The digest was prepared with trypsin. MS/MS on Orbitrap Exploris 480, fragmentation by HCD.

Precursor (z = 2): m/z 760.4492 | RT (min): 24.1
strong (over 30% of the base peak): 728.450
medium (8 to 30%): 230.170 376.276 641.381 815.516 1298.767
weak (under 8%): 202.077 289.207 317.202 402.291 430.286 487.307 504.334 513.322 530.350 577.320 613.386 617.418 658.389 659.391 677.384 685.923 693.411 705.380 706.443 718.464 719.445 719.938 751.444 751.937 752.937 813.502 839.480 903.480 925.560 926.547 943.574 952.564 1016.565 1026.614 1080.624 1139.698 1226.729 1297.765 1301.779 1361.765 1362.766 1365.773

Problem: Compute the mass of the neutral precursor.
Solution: Using (m/z − 1.00728) × 2, the mass is 1518.884 Da.

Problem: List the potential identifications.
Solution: [+229.1629]-SLM[+15.9949]QPTIQK[+229.1629]
Assignment confidence: very strong, 99%

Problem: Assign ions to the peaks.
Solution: 728.450 -> precursor-CH4SO²⁺; 815.516 -> y5; 230.170 -> tag ion; 641.381 -> b4-CH4SO; 376.276 -> y1; 504.334 -> y2; 317.202 -> b1; 430.286 -> b2; 513.322 -> b3-CH4SO; 1026.614 -> y7-CH4SO; 402.291 -> a2; 705.380 -> b4; 617.418 -> y3; 577.320 -> b3; 943.574 -> y6; 289.207 -> a1; 952.564 -> b7-CH4SO; 926.547 -> y6-NH3; 1080.624 -> b8-CH4SO; 839.480 -> b6-CH4SO; 718.464 -> y4; 1139.698 -> y8-CH4SO; 751.937 -> precursor-NH3²⁺; 677.384 -> a4; 1016.565 -> b7; 487.307 -> y2-NH3; 903.480 -> b6; 751.444 -> precursor-H2O²⁺; 925.560 -> y6-H2O

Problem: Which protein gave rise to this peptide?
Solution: 4Fe-4S dicluster domain-containing protein (EU348_18225, A0A411DRM4, Chryseobacterium indologenes), residues 458 to 466 (shared; other genes: 5).

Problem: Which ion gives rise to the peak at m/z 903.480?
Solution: m/z 903.480 is due to b6, that is, the first 6 residues (SLMQPT), charge 1+.